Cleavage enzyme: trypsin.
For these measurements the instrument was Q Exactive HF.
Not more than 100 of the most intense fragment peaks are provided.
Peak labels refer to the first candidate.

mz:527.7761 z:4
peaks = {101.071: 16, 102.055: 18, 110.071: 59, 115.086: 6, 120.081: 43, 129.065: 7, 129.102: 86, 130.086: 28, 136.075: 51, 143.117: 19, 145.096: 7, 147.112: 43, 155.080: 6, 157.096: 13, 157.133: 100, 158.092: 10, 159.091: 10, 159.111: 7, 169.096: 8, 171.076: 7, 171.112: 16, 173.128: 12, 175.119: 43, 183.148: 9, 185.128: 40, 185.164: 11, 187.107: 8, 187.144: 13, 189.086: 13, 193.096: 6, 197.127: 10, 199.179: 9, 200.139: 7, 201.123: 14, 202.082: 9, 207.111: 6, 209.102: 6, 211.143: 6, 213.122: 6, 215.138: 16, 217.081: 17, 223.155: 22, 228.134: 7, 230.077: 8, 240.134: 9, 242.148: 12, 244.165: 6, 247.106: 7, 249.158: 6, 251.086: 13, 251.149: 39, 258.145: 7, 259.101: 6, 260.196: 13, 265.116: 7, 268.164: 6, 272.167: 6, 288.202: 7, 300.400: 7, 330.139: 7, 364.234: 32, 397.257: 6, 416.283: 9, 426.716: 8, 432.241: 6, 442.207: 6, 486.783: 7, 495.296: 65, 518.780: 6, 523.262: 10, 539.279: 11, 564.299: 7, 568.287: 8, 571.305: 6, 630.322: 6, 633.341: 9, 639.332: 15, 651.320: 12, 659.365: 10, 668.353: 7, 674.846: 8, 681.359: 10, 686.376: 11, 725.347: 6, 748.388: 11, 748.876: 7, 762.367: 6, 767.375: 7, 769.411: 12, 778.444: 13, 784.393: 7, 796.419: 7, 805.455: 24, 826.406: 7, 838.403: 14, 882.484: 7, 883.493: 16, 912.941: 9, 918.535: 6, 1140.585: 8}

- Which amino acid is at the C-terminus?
  It is lysine (K).

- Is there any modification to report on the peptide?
  No, none.

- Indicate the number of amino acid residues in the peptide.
  A total of 21 residues.

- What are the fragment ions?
  101.071 = Imm-Q, 110.071 = Imm-H, 120.081 = Imm-F, 129.102 = y1-H2O, 130.086 = y1-NH3, 147.112 = y1, 157.133 = a2, 185.128 = b2, 240.134 = internal SGI-H2O, 258.145 = internal SGI, 259.101 = internal GSN, 260.196 = y2, 330.139 = internal GSNA, 416.283 = y4, 518.780 = y10-NH3²⁺, 523.262 = prec-H2O⁴⁺, 630.322 = y12-H2O²⁺, 639.332 = y12²⁺, 659.365 = y6, 674.846 = y13²⁺, 725.347 = b15²⁺, 748.388 = y14²⁺, 796.419 = y7, 838.403 = b17-NH3²⁺, 912.941 = y18²⁺, 1140.585 = y11

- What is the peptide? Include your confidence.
  AIVGSNAFAHSSGIHQDGVLK (99%)

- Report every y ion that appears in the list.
  y1, y2, y4, y6, y7, y11, y12, y13, y14 and y18.

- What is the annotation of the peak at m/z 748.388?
  The signal at m/z 748.388 is annotated y14²⁺: the last 14 residues (FAHSSGIHQDGVLK), charge 2+.

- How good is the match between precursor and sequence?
  Expected m/z 527.7775; deviation -2.7 ppm.